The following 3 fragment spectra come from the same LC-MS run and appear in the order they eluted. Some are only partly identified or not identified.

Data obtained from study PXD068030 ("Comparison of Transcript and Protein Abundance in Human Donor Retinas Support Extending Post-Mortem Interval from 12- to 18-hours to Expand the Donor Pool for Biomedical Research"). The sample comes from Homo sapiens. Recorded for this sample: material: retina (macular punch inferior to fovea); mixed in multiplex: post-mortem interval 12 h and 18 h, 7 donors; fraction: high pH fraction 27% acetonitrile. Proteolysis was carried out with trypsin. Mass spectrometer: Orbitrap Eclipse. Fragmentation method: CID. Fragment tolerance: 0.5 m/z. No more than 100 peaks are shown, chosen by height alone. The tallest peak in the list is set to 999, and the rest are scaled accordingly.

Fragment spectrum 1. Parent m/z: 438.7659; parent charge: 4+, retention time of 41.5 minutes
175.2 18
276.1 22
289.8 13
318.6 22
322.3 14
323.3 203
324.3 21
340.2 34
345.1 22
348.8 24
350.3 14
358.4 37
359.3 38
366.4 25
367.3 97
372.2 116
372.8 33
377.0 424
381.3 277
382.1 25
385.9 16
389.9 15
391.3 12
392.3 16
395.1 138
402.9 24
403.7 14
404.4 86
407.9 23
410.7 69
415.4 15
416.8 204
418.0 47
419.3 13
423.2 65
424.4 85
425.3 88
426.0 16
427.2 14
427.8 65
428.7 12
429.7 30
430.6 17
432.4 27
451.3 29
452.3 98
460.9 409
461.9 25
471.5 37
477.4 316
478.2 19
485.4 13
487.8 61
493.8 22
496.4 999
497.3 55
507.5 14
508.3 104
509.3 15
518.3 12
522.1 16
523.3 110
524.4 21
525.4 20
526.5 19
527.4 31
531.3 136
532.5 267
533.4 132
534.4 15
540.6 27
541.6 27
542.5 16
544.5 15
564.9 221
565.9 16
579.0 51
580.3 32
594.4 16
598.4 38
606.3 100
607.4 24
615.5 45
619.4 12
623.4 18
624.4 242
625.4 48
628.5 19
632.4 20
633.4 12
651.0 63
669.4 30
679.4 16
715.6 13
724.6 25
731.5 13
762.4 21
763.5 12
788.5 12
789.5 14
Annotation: no assignments
Sequence: no peptide assigned

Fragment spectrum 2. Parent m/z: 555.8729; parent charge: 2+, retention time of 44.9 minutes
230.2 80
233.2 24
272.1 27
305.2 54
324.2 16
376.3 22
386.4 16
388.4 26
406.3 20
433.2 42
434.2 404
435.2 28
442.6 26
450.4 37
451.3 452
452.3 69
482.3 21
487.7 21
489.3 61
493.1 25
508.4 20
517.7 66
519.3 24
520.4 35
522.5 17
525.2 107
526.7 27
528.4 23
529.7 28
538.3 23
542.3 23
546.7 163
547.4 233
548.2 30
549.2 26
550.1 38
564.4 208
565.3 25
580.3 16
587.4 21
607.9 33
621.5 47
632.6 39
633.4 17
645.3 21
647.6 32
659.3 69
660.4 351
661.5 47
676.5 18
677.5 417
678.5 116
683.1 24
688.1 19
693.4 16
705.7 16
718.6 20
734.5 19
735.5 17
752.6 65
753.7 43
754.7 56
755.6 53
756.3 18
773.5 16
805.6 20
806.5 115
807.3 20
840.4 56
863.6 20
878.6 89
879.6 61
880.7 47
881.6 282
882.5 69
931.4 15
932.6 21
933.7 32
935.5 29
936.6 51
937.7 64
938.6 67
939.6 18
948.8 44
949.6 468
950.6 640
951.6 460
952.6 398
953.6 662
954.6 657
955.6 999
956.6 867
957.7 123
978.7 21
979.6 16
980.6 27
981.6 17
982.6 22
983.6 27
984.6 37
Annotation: no assignments
Sequence: unassigned

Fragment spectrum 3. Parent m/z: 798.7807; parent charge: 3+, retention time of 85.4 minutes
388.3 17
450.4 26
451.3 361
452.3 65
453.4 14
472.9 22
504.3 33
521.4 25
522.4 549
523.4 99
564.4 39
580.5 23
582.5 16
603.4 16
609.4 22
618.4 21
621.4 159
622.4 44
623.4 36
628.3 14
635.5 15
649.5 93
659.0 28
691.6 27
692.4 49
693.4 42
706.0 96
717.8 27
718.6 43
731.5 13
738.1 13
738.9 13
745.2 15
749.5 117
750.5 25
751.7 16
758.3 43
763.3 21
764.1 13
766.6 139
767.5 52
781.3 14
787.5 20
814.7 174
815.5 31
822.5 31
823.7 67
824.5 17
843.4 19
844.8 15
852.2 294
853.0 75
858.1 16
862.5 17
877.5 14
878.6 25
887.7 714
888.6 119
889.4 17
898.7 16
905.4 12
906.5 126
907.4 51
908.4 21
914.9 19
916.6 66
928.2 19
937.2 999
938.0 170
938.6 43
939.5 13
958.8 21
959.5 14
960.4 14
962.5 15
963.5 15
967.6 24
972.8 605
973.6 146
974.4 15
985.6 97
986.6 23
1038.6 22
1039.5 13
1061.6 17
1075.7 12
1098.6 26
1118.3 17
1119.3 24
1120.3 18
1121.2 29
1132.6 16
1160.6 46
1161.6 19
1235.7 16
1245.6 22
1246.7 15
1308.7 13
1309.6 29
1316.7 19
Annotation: 451.3 is y(1), 522.4 is y(2), 621.4 is y(3), 692.4 is y(4), 749.5 is y(5), 906.5 is b(5), 1245.6 is b(8), 659.0 is b(9)²⁺, 852.2 is b(13)²⁺, 887.7 is b(14)²⁺, 937.2 is b(15)²⁺, 972.8 is b(16)²⁺, 504.3 is y(2)-H2O, 985.6 is b(6)-H2O, 814.7 is b(12)-H2O²⁺, 452.3 is y(1) 13C, 523.4 is y(2) 13C, 622.4 is y(3) 13C, 750.5 is y(5) 13C, 907.4 is b(5) 13C, 1246.7 is b(8) 13C
Sequence: (+304.21)-DLNC(+57.02)VPEIADTLGAVAK(+304.21) (99%)
Molecular formula: C92[13C]14H178N22[15N]4O33S | Bond coverage: 8 of 16 | Residues whose order the peaks leave open: D1-V5, P6-I8, D10-L12